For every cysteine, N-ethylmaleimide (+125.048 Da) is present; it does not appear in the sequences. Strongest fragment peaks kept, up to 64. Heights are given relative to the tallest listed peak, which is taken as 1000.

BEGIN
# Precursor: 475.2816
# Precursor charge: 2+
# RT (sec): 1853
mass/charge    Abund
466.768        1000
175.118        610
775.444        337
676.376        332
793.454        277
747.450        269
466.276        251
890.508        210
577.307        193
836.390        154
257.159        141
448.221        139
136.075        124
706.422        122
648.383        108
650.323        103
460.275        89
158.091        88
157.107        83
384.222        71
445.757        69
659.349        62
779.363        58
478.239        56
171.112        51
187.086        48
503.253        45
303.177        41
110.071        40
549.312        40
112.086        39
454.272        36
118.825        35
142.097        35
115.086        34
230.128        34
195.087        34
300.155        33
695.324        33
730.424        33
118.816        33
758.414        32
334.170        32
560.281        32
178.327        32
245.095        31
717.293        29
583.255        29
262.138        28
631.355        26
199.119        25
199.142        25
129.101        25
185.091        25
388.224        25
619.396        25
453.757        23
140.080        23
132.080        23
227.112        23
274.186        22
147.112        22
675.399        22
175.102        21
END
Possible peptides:
- RSSFVVVR, 99%
Mods: none | Chemical formula: C42H72N14O11 | Bond coverage: 7 of 7 | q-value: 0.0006 | Observed mass: 948.549 Da
Annotation: immonium R-NH3 at 112.09, y1-H2O at 157.11, y1-NH3 at 158.09, y1 at 175.12, int(VV) at 199.14, b2-NH3 at 227.11, y2-NH3 at 257.16, y2 at 274.19, a3 at 303.18, b7(2+) at 388.22, parent-H2O(2+) at 466.28, parent-NH3(2+) at 466.77, b4 at 478.24, a5 at 549.31, b5-NH3 at 560.28, b5 at 577.31, y5 at 619.40, a6 at 648.38, b6-NH3 at 659.35, b6 at 676.38, y6 at 706.42, a7 at 747.45, b7-NH3 at 758.41, b7 at 775.44, y7 at 793.45
Likely also present: LGEFEQAR (2+), giving b2 at 171.11, b3 at 300.16, y4 at 503.25, y5 at 650.32, y6 at 779.36, y7 at 836.39

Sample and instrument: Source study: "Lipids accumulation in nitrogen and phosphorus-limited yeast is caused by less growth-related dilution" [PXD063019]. The study covers Yarrowia lipolytica and Rhodotorula toruloides. Sample details: strain: IFO0880; material: cells; method: label-free data-dependent acquisition, Orbitrap Fusion Lumos. The enzyme used for digestion was trypsin. Fragmentation = HCD.